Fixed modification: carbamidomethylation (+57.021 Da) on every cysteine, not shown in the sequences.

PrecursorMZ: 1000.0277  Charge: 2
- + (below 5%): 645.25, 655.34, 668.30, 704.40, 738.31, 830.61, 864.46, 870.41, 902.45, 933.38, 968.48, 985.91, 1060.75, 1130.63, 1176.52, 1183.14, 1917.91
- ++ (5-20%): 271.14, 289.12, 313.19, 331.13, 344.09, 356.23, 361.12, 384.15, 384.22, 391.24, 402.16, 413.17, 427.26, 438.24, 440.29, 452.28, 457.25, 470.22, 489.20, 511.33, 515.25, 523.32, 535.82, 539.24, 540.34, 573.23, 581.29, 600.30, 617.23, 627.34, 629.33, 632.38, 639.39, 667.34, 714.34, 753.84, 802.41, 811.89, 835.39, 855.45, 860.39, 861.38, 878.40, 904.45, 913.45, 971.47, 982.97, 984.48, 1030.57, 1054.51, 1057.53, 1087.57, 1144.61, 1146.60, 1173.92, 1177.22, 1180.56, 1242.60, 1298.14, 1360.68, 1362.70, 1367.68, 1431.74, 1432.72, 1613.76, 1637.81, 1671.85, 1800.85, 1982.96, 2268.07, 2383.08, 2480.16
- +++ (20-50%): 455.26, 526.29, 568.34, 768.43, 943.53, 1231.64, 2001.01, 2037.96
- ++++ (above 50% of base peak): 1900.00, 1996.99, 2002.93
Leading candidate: ALQAALAESGGSPDVLQMLK - 0.99
Modified residues: none
Elemental formula: C86H147N23O29S
Calculated mass: 1998.0456 Da
Precursor mass error: -2.4 ppm
Matched intensity: 27%
Cleavages seen: 12 of 19
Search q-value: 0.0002
From protein: Tumor necrosis factor receptor type 1-associated DEATH domain protein (TRADD, Q15628)
Protein positions: 44-63
Measured neutral mass: 1998.041 Da
Residues whose order the peaks leave open: A1-Q3, P13-V15, L16-Q17, M18-K20
Labelled peaks: 391.24 is y3, 632.38 is y5, 943.53 is y8, 1030.57 is y9, 1087.57 is y10, 1144.61 is y11, 1231.64 is y12, 1360.68 is y13, 313.19 is b3, 384.22 is b4, 455.26 is b5, 568.34 is b6, 639.39 is b7, 768.43 is b8, 855.45 is b9, 1367.68 is b15, 438.24 is b5-NH3, 356.23 is a4, 289.12 is internal SGGS, 331.13 is internal ESGG

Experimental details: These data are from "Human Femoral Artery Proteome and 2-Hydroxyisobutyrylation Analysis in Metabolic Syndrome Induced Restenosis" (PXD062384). The analysed material came from Homo sapiens. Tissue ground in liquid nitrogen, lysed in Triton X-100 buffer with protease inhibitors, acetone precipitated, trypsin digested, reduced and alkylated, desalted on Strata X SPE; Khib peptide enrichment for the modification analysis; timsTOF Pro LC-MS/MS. Proteolysis: trypsin. What were the spectra measured on? timsTOF Pro. Multiply charged fragments may be listed at their singly charged m/z, since the data were charge-deconvoluted.